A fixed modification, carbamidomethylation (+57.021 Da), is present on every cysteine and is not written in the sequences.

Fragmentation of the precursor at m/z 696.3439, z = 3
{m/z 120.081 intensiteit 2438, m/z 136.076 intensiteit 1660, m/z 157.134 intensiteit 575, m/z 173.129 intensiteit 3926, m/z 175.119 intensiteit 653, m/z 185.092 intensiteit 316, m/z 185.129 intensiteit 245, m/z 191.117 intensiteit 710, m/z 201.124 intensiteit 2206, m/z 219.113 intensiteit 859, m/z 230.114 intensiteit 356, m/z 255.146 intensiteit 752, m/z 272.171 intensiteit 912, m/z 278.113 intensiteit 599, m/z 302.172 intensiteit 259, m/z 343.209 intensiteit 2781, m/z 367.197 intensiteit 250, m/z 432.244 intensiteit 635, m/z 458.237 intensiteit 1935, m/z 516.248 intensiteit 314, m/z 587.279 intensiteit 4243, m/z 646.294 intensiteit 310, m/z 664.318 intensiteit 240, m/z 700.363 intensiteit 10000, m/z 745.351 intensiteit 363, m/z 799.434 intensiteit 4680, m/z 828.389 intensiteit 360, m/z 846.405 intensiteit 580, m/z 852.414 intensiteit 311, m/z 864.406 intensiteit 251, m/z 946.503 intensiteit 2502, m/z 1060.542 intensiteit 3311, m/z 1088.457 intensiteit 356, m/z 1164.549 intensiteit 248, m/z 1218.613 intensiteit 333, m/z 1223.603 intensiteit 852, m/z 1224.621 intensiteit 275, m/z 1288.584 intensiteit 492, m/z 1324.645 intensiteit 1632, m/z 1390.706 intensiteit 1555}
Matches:
1) TVTTMTQTYNFVLEDAPR - 99%
Mods: none
Molecular formula: C91H143N23O31S
Precursor error: +2.8 ppm
Intensity explained: 86%
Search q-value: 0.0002
Organism: Trichoplusia ni
Residues the ladder does not order: T1-V2, T4-Q7
Assigned peaks:
120.08  F immonium
136.08  Y immonium
173.13  a2
175.12  y1
201.12  b2
230.11  int TQ
255.15  y2-NH3
272.17  y2
278.11  int YN
302.17  b3
343.21  y3
458.24  y4
516.25  b5-H2O
587.28  y5
700.36  y6
745.35  b7-H2O
799.43  y7
846.41  b8-H2O
864.41  b8
946.50  y8
1060.54  y9
1223.60  y10
1288.58  b11
1324.65  y11

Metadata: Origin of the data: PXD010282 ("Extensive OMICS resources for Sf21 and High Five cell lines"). The study covers Spodoptera frugiperda and Trichoplusia ni. Recorded for this sample: strain: High Five; material: cells; extract: tryptic peptides, high pH reversed-phase prefractionated; method: MaxQuant Andromeda peak list, HCD FTMS. Protease used: trypsin. Processing: isotope clusters collapsed and converted to charge 1; other peaks left as measured.